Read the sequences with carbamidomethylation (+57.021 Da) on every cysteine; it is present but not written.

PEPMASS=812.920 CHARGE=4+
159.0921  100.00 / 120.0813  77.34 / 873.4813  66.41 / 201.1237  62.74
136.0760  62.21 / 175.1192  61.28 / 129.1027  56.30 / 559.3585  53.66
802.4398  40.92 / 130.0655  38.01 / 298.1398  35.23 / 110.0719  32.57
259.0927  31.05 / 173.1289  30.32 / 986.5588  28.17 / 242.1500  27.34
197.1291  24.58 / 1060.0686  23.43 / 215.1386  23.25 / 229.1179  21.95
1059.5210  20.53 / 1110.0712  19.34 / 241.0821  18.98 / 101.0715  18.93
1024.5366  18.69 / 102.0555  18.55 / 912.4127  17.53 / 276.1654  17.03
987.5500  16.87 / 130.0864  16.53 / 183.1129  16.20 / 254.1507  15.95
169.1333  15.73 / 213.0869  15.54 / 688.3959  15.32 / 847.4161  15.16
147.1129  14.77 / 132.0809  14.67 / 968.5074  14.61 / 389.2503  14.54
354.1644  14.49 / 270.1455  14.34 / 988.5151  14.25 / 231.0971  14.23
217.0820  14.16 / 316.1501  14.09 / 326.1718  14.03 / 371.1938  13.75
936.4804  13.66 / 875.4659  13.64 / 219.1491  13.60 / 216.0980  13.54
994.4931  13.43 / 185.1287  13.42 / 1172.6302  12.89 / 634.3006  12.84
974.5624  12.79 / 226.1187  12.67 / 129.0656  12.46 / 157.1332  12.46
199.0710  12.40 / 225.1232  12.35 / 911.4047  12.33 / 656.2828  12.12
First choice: EEIQSSISGVTAAYNREQLWLANEGLITR
Chance of being right: 90%
Alternatives: nothing close
Mods: none
Formula: C141H226N40O48
Matched intensity: 42%
Stretches of unproven order: I3-V10, T11-A13, Y14-L19, G25-L26
Fragment ions: {"101.0715": "imm(Q)", "102.0555": "a1", "136.0760": "imm(Y)", "159.0921": "imm(W)", "175.1192": "y1", "231.0971": "a2", "241.0821": "b2-18", "259.0927": "b2", "276.1654": "y2", "354.1644": "b3-18", "371.1938": "int EIQ", "389.2503": "y3", "559.3585": "y5", "656.2828": "b6-18", "688.3959": "y6", "802.4398": "y7", "873.4813": "y8", "986.5588": "y9", "988.5151": "y16^2+", "1110.0712": "y19^2+", "1172.6302": "y10"}

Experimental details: Sample: Homo sapiens. The sample: strain: HUVEC (primary human umbilical vein endothelial cells); material: endothelial cells; treatment: interleukin 1-beta; extract: cytoplasmic fraction; method: Q Exactive, data-dependent acquisition, label-free. Proteolysis was carried out with trypsin. Fragmentation method: HCD.